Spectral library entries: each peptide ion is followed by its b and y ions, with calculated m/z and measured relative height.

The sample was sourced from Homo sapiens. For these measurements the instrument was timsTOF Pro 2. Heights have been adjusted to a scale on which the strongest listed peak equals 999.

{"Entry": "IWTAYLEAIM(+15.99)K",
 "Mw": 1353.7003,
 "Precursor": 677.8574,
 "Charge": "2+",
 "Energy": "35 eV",
 "mz_array": [294.148, 300.171, 401.218, 407.232, 478.269, 607.312, 720.396, 883.459, 954.496, 1055.544],
 "intensity_array": [589, 772, 695, 555, 999, 608, 627, 463, 357, 531],
 "assignment": ["y2", "b2", "b3", "y3", "y4", "y5", "y6", "y7", "y8", "y9"]}

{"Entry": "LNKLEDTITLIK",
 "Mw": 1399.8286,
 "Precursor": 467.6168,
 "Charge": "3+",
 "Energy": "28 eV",
 "mz_array": [356.229, 373.281, 469.313, 474.329, 514.785, 587.358, 587.413, 598.356, 627.869, 644.380, 688.460, 713.383, 803.487, 814.430, 927.515, 932.530, 1045.614],
 "intensity_array": [809, 429, 562, 983, 760, 764, 409, 505, 510, 999, 453, 493, 324, 469, 514, 392, 348],
 "assignment": ["b3", "y3", "b4", "y4", "b9++", "y10++", "y5", "b5", "b11++", "y11++", "y6", "b6", "y7", "b7", "b8", "y8", "y9"]}

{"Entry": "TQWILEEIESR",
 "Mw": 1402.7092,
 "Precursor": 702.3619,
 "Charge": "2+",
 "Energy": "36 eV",
 "mz_array": [230.114, 262.151, 391.194, 416.193, 504.278, 529.277, 633.320, 762.363, 771.404, 875.447, 988.531, 1174.610],
 "intensity_array": [849, 428, 444, 556, 370, 498, 259, 351, 326, 999, 303, 182],
 "assignment": ["b2", "y2", "y3", "b3", "y4", "b4", "y5", "y6", "b6", "y7", "y8", "y9"]}

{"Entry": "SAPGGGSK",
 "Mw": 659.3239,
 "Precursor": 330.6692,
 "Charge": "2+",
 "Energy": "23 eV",
 "mz_array": [234.145, 291.166, 348.188, 405.209, 502.262],
 "intensity_array": [105, 247, 284, 654, 999],
 "assignment": ["y2", "y3", "y4", "y5", "y6"]}

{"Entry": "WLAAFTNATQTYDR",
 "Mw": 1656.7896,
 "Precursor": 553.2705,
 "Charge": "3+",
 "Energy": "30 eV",
 "mz_array": [341.661, 371.208, 392.185, 682.315, 783.363, 976.489],
 "intensity_array": [999, 730, 909, 747, 780, 741],
 "assignment": ["y5++", "b3", "y6++", "y5", "y6", "b9"]}

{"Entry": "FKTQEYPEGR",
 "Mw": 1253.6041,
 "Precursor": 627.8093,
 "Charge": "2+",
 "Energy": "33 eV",
 "mz_array": [377.218, 458.236, 621.299, 750.342, 878.400, 979.448],
 "intensity_array": [571, 751, 999, 488, 75, 593],
 "assignment": ["b3", "y4", "y5", "y6", "y7", "y8"]}

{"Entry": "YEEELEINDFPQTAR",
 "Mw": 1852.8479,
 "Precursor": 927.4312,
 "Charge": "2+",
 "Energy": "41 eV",
 "mz_array": [246.156, 293.113, 347.204, 422.156, 475.262, 551.198, 572.315, 664.282, 719.383, 793.325, 834.410, 906.409, 948.453, 1061.537, 1135.479, 1190.580, 1303.664],
 "intensity_array": [550, 708, 359, 557, 740, 672, 974, 575, 539, 36, 539, 205, 999, 367, 392, 643, 420],
 "assignment": ["y2", "b2", "y3", "b3", "y4", "b4", "y5", "b5", "y6", "b6", "y7", "b7", "y8", "y9", "b9", "y10", "y11"]}